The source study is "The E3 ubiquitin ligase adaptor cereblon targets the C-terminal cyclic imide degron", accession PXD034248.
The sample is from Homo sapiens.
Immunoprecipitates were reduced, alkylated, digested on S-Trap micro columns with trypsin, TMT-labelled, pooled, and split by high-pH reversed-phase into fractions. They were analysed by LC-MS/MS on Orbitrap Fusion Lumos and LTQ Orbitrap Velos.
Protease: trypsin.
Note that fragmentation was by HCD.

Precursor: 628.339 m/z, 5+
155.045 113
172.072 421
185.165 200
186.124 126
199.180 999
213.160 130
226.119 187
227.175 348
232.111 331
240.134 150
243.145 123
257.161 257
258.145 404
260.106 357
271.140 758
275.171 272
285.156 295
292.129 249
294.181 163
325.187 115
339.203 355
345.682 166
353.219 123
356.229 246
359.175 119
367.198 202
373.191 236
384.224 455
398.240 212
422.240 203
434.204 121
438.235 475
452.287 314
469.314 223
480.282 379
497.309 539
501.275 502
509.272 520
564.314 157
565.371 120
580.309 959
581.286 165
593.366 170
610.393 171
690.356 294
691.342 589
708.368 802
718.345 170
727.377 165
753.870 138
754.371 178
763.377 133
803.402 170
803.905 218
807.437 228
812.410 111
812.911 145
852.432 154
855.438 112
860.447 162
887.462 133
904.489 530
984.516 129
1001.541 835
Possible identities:
  LLGNVLVC[+57.0215]VLAHHFGKEFTPPVQAAYQK at M+1: 80%
Precursor neutral mass: 3136.659 Da (M+1 peak)
Identified fragments:
  199.180 a2
  580.309 y5
  1001.541 y9
  708.368 y6
  271.140 internal GNV
  691.342 y6-NH3
  497.309 b5
  904.489 y8
  509.272 y4
  501.275 y9²⁺
  438.235 y3
  384.224 internal LGNV
  172.072 internal GN
  258.145 y2-NH3
  480.282 b5-NH3
  260.106 internal VC[+57.0215]
  227.175 b2
  232.111 internal VC[+57.0215]-CO
  285.156 internal LGN
  275.171 y2
  257.161 y2-H2O
  292.129 internal YQ
  373.191 internal LVC[+57.0215]
  807.437 y7
  469.314 a5
  398.240 b4
  422.240 internal PPVQ
  185.165 internal VL-CO
  610.393 b6
  593.366 b6-NH3
  294.181 internal PPV
  564.314 internal PPVQAA
  887.462 y8-NH3
  213.160 internal VL
  984.516 y9-NH3
  186.124 internal GK
  434.204 internal QAAY
  359.175 internal VC[+57.0215]V
  325.187 internal PVQ